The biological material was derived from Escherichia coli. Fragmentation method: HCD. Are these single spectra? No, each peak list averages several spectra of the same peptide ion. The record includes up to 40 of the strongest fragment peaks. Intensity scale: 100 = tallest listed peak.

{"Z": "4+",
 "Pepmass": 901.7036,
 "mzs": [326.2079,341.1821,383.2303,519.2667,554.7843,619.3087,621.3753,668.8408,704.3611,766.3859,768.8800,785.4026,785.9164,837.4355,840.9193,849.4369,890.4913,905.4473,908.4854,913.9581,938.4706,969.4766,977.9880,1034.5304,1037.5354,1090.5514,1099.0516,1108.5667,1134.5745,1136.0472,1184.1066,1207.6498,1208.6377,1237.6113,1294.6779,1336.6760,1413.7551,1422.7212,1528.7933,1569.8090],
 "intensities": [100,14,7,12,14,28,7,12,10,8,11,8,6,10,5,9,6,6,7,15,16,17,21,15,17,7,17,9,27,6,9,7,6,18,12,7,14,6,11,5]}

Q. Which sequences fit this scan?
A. KHEIISEAEAEVAEIQEQFQSGLVTAGERYNK
Conf.: confident, 99%

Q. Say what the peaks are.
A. 766.3859 = y6 | 938.4706 = y8 | 1207.6498 = y11 | 1294.6779 = y12 | 1569.8090 = y14 | 785.4026 = y14 2+ | 849.4369 = y15 2+ | 913.9581 = y16 2+ | 977.9880 = y17 2+ | 1034.5304 = y18 2+ | 1099.0516 = y19 2+ | 1134.5745 = y20 2+ | 1184.1066 = y21 2+ | 621.3753 = b5 | 908.4854 = b8 | 1037.5354 = b9 | 519.2667 = b9 2+ | 1108.5667 = b10 | 554.7843 = b10 2+ | 1237.6113 = b11 | 619.3087 = b11 2+ | 1336.6760 = b12 | 668.8408 = b12 2+ | 704.3611 = b13 2+ | 768.8800 = b14 2+ | 840.9193 = y15-NH3 2+ | 905.4473 = y16-NH3 2+ | 969.4766 = y17-NH3 2+ | 1090.5514 = b10-H2O | 785.9164 = y14 2+ iso1 | 1208.6377 = y11 iso1

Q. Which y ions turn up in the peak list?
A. y6, y8, y11, y12, y14, y15, y16, y17, y18, y19, y20 and y21.

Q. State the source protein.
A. DNA-directed RNA polymerase subunit beta' (rpoC, P0A8T7), residues 650 to 681.